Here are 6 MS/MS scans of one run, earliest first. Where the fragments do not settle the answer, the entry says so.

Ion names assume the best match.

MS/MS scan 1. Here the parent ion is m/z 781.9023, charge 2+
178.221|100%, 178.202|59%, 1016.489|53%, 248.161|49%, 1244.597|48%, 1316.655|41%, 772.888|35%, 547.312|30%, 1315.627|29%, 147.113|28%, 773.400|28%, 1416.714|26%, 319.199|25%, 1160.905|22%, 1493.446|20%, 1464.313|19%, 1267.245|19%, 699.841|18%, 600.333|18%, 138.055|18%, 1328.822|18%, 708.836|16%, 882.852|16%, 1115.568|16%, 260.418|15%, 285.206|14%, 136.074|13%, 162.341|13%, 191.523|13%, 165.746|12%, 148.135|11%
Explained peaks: 147.113 is y1 +K; 248.161 is y2 +T; 319.199 is y3 +A; 547.312 is y5 +VE; 1016.489 is b8; 1115.568 is b9 +V; 1244.597 is b10 +E; 1315.627 is b11 +A; 1416.714 is b12 +T; 708.836 is b12++; 699.841 is b12-H2O++; 772.888 is p-H2O++; 773.400 is p-NH3++
Putative peptide: GKWERPFDVEATK 90%
Modifications: none
Molecular formula: C71H107N19O21

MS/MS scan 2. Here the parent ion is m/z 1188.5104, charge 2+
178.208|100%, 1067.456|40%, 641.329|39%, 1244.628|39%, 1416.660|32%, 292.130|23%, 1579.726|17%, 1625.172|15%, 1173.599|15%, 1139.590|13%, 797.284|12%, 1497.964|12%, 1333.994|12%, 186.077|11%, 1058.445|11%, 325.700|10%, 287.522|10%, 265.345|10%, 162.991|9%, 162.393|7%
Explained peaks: 641.329 is y5; 1173.599 is y11; 1244.628 is y12 +A; 1416.660 is y14 +GD; 1579.726 is y15 +Y; 292.130 is b2 +YQ; 797.284 is b6
Putative peptide: YQEDTC(cam)YGDAGSAFAVHDLEK 90%
Modifications: carbamidomethylation on C6
Molecular formula: C102H146N26O38S

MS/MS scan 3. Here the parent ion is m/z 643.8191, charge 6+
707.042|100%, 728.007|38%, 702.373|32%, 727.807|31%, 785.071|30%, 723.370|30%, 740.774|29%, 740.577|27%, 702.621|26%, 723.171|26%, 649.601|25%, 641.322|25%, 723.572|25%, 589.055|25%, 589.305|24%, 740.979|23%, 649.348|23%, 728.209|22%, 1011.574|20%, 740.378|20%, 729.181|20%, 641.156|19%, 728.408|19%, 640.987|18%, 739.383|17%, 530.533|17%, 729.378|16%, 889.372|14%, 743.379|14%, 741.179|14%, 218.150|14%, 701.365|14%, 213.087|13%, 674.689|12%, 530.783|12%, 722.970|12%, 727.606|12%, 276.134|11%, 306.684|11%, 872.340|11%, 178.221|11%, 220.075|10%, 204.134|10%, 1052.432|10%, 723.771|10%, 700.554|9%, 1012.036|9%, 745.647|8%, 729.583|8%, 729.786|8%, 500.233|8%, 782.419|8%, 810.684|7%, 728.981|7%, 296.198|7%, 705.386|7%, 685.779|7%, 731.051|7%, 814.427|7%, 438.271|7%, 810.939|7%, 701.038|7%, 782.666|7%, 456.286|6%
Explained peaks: 204.134 is y2 +GK; 701.365 is y17+++; 739.383 is y19+++ +GG; 785.071 is y20+++ +H; 889.372 is b7; 1052.432 is b8 +Y; 500.233 is b4-NH3; 872.340 is b7-NH3; 220.075 is a2; 640.987 is p-NH3^6; 641.156 is p-NH3^6 isotope; 641.322 is p-NH3^6 2nd isotope
Putative peptide: C(cam)SLRPC(cam)DYPDIKHGGLYYESMRRPYFPVPVGK 60%

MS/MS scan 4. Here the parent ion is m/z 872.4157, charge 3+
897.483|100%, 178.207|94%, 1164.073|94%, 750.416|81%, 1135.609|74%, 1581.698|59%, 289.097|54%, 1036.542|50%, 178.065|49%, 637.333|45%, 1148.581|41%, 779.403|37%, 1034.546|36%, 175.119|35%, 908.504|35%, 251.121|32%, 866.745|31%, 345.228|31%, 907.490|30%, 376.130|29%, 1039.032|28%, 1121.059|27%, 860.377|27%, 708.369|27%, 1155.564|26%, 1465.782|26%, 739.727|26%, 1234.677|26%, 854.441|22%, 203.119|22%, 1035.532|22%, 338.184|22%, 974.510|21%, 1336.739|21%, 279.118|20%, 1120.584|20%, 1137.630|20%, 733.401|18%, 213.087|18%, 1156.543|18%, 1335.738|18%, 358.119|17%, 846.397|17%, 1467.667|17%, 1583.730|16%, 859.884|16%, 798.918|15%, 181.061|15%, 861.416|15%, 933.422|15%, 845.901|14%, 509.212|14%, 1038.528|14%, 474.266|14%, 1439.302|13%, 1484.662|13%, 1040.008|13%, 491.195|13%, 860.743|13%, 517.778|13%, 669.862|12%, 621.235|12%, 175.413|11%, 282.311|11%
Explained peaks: 175.119 is y1 +R; 345.228 is y3 +VA; 474.266 is y4 +E; 637.333 is y5 +Y; 750.416 is y6 +L; 897.483 is y7 +F; 1034.546 is y8 +H; 517.778 is y8++; 1148.581 is y9 +N; 974.510 is y16++; 1039.032 is y17++ +E; 1164.073 is y19++ +SY; 289.097 is b2 +C(cam)Q; 376.130 is b3 +S; 1467.667 is b12; 1581.698 is b13 +N; 859.884 is b14++ +H; 933.422 is b15++ +F; 733.401 is y6-NH3; 1155.564 is y19-NH3++; 358.119 is b3-H2O; 866.745 is p-NH3+++
Putative peptide: C(cam)QSYESNRESLLNHFLYEVAR 99%
Modifications: carbamidomethylation on C1
Molecular formula: C113H171N33O37S
Another precursor seems to contribute: FMETVVEKALQEYR (2+), giving 279.118 is b2; 338.184 is y2; 509.212 is b4; 708.369 is y5; 779.403 is y6; 1036.542 is y8; 1135.609 is y9; 1234.677 is y10; 1335.738 is y11

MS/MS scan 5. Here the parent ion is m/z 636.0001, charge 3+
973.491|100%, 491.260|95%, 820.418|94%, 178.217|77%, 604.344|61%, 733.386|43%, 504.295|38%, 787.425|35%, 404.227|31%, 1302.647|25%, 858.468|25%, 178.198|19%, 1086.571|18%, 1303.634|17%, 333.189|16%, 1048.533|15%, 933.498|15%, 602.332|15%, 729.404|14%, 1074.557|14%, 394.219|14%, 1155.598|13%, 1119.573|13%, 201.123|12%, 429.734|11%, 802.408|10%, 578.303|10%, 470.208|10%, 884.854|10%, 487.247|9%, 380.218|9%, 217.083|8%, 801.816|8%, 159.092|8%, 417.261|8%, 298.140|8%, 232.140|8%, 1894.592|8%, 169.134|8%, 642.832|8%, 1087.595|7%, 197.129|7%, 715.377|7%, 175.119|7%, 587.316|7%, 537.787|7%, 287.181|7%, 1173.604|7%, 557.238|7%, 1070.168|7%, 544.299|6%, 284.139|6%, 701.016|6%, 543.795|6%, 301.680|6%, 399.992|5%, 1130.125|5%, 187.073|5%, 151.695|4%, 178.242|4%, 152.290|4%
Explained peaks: 175.119 is y1 +R; 232.140 is y2 +G; 333.189 is y3 +T; 404.227 is y4 +A; 491.260 is y5 +S; 604.344 is y6 +L; 733.386 is y7 +E; 820.418 is y8 +S; 933.498 is y9 +L; 1048.533 is y10 +D; 1119.573 is y11 +A; 417.261 is b3 +RIF; 504.295 is b4 +S; 787.425 is b6 +PW; 394.219 is b6++; 858.468 is b7 +A; 429.734 is b7++; 973.491 is b8 +D; 487.247 is b8++; 1086.571 is b9 +L; 543.795 is b9++; 1173.604 is b10 +S; 587.316 is b10++; 1302.647 is b11 +E; 715.377 is y7-H2O; 802.408 is y8-H2O; 1155.598 is b10-H2O; 578.303 is b10-H2O++; 642.832 is b11-H2O++; 187.073 is internal AD; 201.123 is internal LS; 217.083 is internal SE; 284.139 is internal PW; 470.208 is internal PWAD; 159.092 is W immonium; 544.299 is b9++ isotope
Putative peptide: RIFSPWADLSELSATGR 99%
Modifications: none
Molecular formula: C85H132N24O26

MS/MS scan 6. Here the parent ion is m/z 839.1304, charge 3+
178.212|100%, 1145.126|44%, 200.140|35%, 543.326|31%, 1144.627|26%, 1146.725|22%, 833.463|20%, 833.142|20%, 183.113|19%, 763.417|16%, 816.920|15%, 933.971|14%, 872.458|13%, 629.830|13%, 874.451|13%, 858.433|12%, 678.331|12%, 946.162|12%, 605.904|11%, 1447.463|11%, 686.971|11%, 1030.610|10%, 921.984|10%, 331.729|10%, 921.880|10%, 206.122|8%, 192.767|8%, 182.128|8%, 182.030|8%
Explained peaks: 543.326 is y4; 1030.610 is y8; 1144.627 is y19++; 763.417 is y19+++; 629.830 is b11++; 816.920 is b14++ +NLF; 858.433 is b8-NH3; 678.331 is b12-NH3++; 921.984 is b16-NH3++; 200.140 is a2; 833.463 is p-NH3+++; 1145.126 is y19++ isotope
Putative peptide: QVPAHARDFHVNLFQVLPWLK 90%
Modifications: none
Molecular formula: C120H179N33O27

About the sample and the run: Sample species: Macaca mulatta. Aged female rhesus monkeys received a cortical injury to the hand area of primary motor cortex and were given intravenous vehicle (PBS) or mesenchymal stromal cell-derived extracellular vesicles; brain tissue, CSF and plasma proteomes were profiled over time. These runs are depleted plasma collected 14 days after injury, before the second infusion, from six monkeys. High Select depletion of abundant plasma proteins, detergent-cocktail extraction, precipitation and on-pellet trypsin digestion (SEPOD); nano-LC on 65 cm CSH C18 column, 180 min gradient, Orbitrap Fusion Lumos DDA, 240k MS1, HCD MS2 in Orbitrap. The protease here was trypsin. Spectra from Orbitrap Fusion Lumos, fragmentation method HCD.